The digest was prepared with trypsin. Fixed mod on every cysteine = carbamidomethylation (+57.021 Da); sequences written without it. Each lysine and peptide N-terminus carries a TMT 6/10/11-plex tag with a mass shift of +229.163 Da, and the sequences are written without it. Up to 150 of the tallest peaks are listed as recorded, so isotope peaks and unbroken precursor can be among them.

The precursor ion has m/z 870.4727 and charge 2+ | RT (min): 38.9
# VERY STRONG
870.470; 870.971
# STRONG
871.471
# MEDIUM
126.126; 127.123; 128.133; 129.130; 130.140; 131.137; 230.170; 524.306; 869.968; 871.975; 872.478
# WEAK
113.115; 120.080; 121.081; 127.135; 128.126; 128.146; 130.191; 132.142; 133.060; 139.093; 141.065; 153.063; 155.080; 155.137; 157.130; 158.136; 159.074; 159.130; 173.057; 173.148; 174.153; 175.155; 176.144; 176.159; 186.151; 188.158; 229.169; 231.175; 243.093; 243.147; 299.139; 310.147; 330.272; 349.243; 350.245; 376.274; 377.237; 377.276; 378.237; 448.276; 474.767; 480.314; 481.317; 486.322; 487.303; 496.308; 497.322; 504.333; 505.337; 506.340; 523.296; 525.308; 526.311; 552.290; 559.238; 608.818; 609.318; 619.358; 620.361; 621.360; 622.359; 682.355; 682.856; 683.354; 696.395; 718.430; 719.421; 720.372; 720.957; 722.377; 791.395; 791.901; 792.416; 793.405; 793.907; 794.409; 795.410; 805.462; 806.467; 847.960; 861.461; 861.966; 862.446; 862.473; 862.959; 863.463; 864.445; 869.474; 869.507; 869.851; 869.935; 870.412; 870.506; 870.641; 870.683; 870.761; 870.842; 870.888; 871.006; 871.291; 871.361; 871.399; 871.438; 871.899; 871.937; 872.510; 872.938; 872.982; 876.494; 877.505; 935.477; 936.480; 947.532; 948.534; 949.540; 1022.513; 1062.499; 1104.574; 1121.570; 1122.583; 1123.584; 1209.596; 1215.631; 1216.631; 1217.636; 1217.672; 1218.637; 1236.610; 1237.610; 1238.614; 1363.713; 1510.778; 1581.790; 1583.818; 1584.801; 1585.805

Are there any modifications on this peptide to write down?
No, none.

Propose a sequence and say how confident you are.
FFPGDAASVDQK
Chance of being right: 0.99

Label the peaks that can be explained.
376.274 → y1
504.333 → y2
619.358 → y3
718.430 → y4
805.462 → y5
876.494 → y6
947.532 → y7
1216.631 → y10
608.818 → y10^2
1363.713 → y11
682.355 → y11^2
377.237 → b1
524.306 → b2
793.405 → b5
864.445 → b6
935.477 → b7
1022.513 → b8
1121.570 → b9
1236.610 → b10
486.322 → y2-18
487.303 → y2-17
349.243 → a1
496.308 → a2
861.461 → parent-18^2
861.966 → parent-17^2
870.470 → parent^2
155.080 → internal-PG
173.057 → internal-GD
120.080 → imm(F)
230.170 → tag ion
126.126 → reporter
127.123 → reporter
127.135 → reporter
128.126 → reporter
128.133 → reporter
129.130 → reporter
130.140 → reporter
131.137 → reporter
132.142 → reporter M+1
231.175 → tag ion M+1
350.245 → a1 M+1
378.237 → b1 M+1
505.337 → y2 M+1
506.340 → y2 M+2
525.308 → b2 M+1
526.311 → b2 M+2
609.318 → y10^2 M+1
620.361 → y3 M+1
621.360 → y3 M+2
622.359 → y3 M+3
682.856 → y11^2 M+1
683.354 → y11^2 M+2
794.409 → b5 M+1
795.410 → b5 M+2
806.467 → y5 M+1
862.473 → parent-17^2 M+1
877.505 → y6 M+1
936.480 → b7 M+1
948.534 → y7 M+1
949.540 → y7 M+2
1122.583 → b9 M+1
1123.584 → b9 M+2
1217.636 → y10 M+1
1218.637 → y10 M+2
1237.610 → b10 M+1
1238.614 → b10 M+2